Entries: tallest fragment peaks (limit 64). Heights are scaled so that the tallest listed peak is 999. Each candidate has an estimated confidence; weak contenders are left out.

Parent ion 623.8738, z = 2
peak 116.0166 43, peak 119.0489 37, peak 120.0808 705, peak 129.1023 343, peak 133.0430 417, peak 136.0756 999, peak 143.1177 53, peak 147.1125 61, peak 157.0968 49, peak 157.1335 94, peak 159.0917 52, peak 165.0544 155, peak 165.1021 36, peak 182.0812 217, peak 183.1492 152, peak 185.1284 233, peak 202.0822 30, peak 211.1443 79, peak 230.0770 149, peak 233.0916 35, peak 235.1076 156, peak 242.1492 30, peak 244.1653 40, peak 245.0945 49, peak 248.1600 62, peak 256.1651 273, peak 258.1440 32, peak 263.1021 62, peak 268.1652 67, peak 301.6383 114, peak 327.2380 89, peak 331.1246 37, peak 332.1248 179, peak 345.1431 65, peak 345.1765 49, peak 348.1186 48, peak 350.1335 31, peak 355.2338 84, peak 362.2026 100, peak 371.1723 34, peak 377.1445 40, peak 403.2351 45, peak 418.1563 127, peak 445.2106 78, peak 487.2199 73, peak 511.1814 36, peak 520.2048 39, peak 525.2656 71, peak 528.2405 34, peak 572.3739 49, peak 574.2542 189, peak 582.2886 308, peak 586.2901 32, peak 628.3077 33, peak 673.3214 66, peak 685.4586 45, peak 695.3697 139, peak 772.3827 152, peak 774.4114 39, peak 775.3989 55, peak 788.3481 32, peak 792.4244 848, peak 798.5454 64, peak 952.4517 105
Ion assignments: {"147.11": "y1+ +K", "244.17": "y2+ +P", "572.37": "y5+ +TVK", "685.46": "y6+ +L", "798.55": "y7+ +L", "263.10": "b2+ +DF", "350.13": "b3+ +S", "129.10": "y1-H2O+", "355.23": "y3-NH3+", "245.09": "b2-H2O+", "332.12": "b3-H2O+", "235.11": "a2+", "120.08": "Imm-F"}
Top hit: DFSVLLTVKPK
Confidence: 0.99
Close rivals: none in contention
Modified residues: none; Elemental formula: C59H99N13O16; Theoretical neutral mass: 1245.7333 Da; Precursor mass error: -0.2 ppm; Intensity explained: 23%; Bonds covered: 7 of 10; Measured neutral mass: 1245.733 Da

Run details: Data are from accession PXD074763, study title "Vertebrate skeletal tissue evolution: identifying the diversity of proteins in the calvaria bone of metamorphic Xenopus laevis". Sample organism: Xenopus laevis. Sample conditions: material: calvaria bone (frontoparietal); time: stage NF60 (metamorphic tadpole). Digestion was done with trypsin. Note that the instrument was Q Exactive HF-X. These are deconvoluted peaks, so an ion of higher charge, the precursor included, can appear at its 1+ m/z.